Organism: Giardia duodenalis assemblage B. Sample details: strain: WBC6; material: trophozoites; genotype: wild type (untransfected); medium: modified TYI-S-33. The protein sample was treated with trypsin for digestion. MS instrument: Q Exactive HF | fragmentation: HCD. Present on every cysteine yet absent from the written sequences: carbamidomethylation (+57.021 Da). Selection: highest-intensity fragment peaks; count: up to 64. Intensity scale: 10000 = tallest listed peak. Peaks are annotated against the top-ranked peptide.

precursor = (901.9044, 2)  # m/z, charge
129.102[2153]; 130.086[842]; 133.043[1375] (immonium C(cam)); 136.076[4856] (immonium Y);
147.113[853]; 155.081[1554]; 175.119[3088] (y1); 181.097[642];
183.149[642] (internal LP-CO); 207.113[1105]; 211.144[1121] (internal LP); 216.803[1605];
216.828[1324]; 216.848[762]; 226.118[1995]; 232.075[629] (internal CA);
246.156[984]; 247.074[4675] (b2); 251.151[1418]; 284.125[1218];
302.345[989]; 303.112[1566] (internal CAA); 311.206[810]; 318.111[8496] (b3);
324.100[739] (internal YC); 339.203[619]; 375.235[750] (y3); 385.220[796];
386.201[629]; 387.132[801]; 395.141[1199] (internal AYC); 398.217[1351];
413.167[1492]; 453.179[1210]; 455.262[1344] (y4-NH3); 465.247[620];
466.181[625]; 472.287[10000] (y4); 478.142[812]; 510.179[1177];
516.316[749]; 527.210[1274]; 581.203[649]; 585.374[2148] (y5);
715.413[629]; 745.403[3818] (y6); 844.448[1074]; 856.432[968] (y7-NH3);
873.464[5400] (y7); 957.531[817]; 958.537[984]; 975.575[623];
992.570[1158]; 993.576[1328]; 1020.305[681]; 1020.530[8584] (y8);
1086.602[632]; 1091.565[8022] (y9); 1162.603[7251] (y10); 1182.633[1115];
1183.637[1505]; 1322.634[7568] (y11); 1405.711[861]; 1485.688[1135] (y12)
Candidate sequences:
  MDAYCAAFQCLPSLR (confident)
Modified residues: only the fixed ones
Formula: C77H119N21O23S3
Precursor mass error: -0.4 ppm
Share of listed intensity explained: 67%
Bonds covered: 12 of 14
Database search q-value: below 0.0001
From protein: UTP--glucose-1-phosphate uridylyltransferase (QR46_1447, A0A132NXY5)
Protein positions: 398-412
Protein's organism: Giardia duodenalis
Precursor neutral mass: 1801.794 Da